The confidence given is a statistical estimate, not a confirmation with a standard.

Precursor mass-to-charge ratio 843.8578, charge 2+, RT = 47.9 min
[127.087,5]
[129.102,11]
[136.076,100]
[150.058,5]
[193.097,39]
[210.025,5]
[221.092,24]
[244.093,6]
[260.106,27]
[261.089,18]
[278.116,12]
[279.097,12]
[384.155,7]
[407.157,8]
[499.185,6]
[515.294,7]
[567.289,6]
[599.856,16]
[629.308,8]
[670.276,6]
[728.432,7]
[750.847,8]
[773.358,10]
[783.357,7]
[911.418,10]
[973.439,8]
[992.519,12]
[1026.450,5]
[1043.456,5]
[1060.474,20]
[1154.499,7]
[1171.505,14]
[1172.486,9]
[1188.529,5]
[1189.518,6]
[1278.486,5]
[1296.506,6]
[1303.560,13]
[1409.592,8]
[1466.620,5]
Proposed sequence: GYYN[+0.9840]QSEAGSHTIQM - good; GYYNQ[+0.9840]SEAGSHTIQM - speculative
Same sequence; the site is what is uncertain.
Error: +1.1 ppm; Share of listed intensity explained: 73%; Precursor neutral mass: 1685.701 Da; Residues whose order the peaks leave open: G1-Y2, E7-A8, G9-S10, H11-T12
Annotated peaks, assuming the first:
  136.076 immonium Y
  150.058 y_1
  193.097 a_2
  221.092 b_2
  244.093 int. N[+0.9840]Q
  260.106 y_2-H2O
  261.089 y_2-NH3
  278.116 y_2
  279.097 int. YN[+0.9840]
  384.155 b_3
  407.157 int. YN[+0.9840]Q
  499.185 b_4
  629.308 y_5
  773.358 y_7
  973.439 y_9
  1060.474 y_10
  1171.505 y_11-NH3
  1188.529 y_11
  1296.506 b_12
  1303.560 y_12
  1409.592 b_13
  1466.620 y_13

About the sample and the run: Sample from Homo sapiens. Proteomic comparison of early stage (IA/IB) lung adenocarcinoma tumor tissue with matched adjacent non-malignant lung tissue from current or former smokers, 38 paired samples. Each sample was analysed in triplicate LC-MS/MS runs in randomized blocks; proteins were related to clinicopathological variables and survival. Conditions of this sample: material: lung tissue; clinical group: lung adenocarcinoma tumor; method: nanoLC-MS/MS, Q Exactive Plus, data-dependent, label-free. How were the ions fragmented? By HCD.